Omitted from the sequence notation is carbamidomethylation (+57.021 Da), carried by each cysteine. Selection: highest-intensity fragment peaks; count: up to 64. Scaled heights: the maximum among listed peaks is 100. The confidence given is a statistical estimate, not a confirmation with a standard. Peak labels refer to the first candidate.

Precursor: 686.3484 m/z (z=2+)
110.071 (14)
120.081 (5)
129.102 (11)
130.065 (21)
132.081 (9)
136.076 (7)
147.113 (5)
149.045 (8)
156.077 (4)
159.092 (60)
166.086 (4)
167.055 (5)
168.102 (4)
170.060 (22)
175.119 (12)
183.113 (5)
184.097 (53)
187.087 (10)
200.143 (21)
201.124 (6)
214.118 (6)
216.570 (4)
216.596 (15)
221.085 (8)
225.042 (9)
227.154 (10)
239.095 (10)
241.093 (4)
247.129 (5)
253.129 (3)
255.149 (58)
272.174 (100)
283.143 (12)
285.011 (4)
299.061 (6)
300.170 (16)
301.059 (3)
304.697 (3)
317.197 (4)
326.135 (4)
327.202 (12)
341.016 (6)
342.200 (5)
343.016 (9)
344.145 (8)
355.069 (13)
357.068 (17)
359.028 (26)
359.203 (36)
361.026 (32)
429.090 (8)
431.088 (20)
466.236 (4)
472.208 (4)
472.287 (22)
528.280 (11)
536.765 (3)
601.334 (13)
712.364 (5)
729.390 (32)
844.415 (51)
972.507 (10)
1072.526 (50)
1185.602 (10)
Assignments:
m/z 175.119: y1 +R
m/z 272.174: y2 +P
m/z 359.203: y3 +S
m/z 472.287: y4 +L
m/z 601.334: y5 +E
m/z 729.390: y6 +Q
m/z 844.415: y7 +D
m/z 1072.526: y8 +K(succ)
m/z 536.765: y8 2+
m/z 1185.602: y9 +L
m/z 300.170: b2 +WL
m/z 528.280: b3 +K(succ)
m/z 255.149: y2-NH3
m/z 712.364: y6-NH3
m/z 183.113: int. LS-H2O
m/z 201.124: int. LS
m/z 342.200: int. LK(succ)
m/z 344.145: int. K(succ)D
m/z 159.092: W immonium
Assignment: WLK(succ)DQELSPR - 0.99
Monoisotopic mass: 1370.6830 Da; Mass error: -0.6 ppm; Cleavages seen: 9 of 9; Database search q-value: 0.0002; Source protein: NADH dehydrogenase [ubiquinone] 1 beta subcomplex subunit 6 (Ndufb6, Q3UIU2); Organism: Mus musculus; Neutral mass: 1370.682 Da; Stretches of unproven order: none

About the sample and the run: Species of origin: Mus musculus. Conditions of this sample: strain: C57BL/6; material: brain tissue; treatment: sham (saline injection); time: 3 days after surgery; extract: succinyllysine-enriched peptides. Enzyme: trypsin. Which instrument and fragmentation? Q Exactive HF and HCD.